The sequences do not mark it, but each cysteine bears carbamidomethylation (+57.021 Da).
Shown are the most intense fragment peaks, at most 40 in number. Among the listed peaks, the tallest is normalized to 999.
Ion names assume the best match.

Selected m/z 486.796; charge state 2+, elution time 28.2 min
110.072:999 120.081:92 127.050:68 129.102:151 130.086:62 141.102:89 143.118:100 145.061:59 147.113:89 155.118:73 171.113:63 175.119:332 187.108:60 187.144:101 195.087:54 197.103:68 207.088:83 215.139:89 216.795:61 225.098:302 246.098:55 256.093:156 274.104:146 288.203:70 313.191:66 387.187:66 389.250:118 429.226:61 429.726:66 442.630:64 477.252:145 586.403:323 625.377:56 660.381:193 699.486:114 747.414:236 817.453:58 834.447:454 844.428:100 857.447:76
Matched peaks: 127.050 b2-H2O | 129.102 y1-H2O | 130.086 y1-NH3 | 145.061 b2 | 147.113 y1 | 256.093 b3-H2O | 274.104 b3 | 387.187 b4 | 586.403 y5 | 699.486 y6
Best candidate: GSEIVALRK
Assignment confidence: 99%
Modified residues: none
Formula: C42H77N13O13
Backbone bonds with an ion: 4 of 8
From protein: Uncharacterized protein (A0A0F7SSZ4)
Neutral mass: 971.577 Da
Order taken from the database: G1-S2, V5-R8

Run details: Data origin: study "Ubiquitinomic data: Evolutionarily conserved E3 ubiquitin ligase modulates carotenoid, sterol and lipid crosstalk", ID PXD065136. Species sampled: Phaffia rhodozyma. Experimental condition: strain: CBS 6938; genotype: wild type; material: cells; time: 12 h culture; extract: K-ε-GG ubiquitin remnant peptide enrichment. Digestion protease: trypsin. Spectra were acquired by HCD fragmentation; the instrument was Q Exactive HF-X.